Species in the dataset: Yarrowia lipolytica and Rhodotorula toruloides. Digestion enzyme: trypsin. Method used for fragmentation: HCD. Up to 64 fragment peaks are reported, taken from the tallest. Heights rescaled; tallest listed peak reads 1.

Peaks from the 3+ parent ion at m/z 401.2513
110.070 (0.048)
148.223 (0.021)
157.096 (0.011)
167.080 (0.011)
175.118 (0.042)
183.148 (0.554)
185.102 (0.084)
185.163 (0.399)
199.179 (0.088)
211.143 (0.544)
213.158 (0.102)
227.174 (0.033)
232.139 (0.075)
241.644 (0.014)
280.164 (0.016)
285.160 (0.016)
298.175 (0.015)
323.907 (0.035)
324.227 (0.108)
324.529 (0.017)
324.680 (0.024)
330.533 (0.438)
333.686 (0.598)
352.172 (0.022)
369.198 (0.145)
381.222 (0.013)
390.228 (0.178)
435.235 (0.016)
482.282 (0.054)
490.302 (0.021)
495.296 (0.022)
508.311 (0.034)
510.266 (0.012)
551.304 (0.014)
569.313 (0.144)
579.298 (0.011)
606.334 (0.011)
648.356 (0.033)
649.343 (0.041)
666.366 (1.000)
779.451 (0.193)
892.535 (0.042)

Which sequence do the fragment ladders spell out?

Precursor at m/z 401.2513 and 3+, hence neutral mass 1200.732 Da.

Starting from water plus a proton (19.018), the y series reads from the C-terminus:
y1 175.118: +156.100 = R
y2 232.139: +57.021 = G
y3 369.198: +137.059 = H
y4 482.282: +113.084 = L/I
y5 569.313: +87.031 = S
y6 666.366: +97.053 = P
y7 779.451: +113.085 = L/I
y8 892.535: +113.084 = L/I
Step from the final y ion to the whole peptide (MH+): 309.20 = a gap that this step does not resolve

From these steps alone: [309.20 Da]LLPSLHGR. L is written for L/I.

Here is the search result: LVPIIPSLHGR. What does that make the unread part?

LVP accounts for the 309.20 gap (calc. 309.205).
The peptide's calculated mass is 1200.734 Da.

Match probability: 99%
Annotation: [(110.070, "H immonium"), (175.118, "y1"), (183.148, "int. PI-CO"), (185.102, "y3++"), (185.163, "a2"), (199.179, "int. II-CO"), (211.143, "int. PI"), (213.158, "b2"), (227.174, "int. II"), (232.139, "y2"), (241.644, "y4++"), (280.164, "int. IPS-H2O"), (285.160, "y5++"), (298.175, "int. IPS"), (324.227, "int. PII"), (324.680, "y6-H2O++"), (330.533, "y9+++"), (333.686, "y6++"), (352.172, "y3-NH3"), (369.198, "y3"), (381.222, "y7-H2O++"), (390.228, "y7++"), (435.235, "int. PSLH"), (482.282, "y4"), (495.296, "y9++"), (508.311, "int. PIIPS"), (551.304, "y5-H2O"), (569.313, "y5"), (648.356, "y6-H2O"), (649.343, "y6-NH3"), (666.366, "y6"), (779.451, "y7"), (892.535, "y8")]